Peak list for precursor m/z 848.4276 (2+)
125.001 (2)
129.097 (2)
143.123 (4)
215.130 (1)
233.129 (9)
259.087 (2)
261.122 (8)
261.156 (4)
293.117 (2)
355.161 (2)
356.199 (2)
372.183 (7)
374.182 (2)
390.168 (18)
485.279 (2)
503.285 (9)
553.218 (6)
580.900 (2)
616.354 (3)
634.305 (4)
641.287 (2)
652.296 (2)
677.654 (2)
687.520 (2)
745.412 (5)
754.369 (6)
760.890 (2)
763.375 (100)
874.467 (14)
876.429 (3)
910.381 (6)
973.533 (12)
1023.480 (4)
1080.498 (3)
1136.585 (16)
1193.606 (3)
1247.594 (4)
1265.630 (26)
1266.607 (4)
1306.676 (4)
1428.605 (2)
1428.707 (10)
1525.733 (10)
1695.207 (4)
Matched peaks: y2 +NK at 261.156 | y4 +LE at 503.285 | y5 +I at 616.354 | y6 +E at 745.412 | y7 +E at 874.467 | y8 +V at 973.533 | y9 +Y at 1136.585 | y10 +E at 1265.630 | y11 +Y at 1428.707 | y12 +P at 1525.733 | y12 2+ at 763.375 | b9 at 1080.498 | b11 +IL at 1306.676 | y3-H2O at 372.183 | y4-H2O at 485.279 | y10-H2O at 1247.594 | y12-H2O 2+ at 754.369 | PY-CO internal at 233.129 | PY internal at 261.122 | PYE internal at 390.168 | PYEYV internal at 652.296
Best hit: GIPYEYVEEILENK (prob. 99%)
Modifications: none; Mass error: +0.2 ppm; Explained intensity: 82%; Bond coverage: 11 of 13; Measured neutral mass: 1694.841 Da; Order not fixed by the main ion series: G1-I2, N13-K14

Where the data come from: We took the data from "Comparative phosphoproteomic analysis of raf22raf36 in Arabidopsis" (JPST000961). The material is from Arabidopsis thaliana. The protein sample was treated with trypsin for digestion. Instrument = TripleTOF 5600.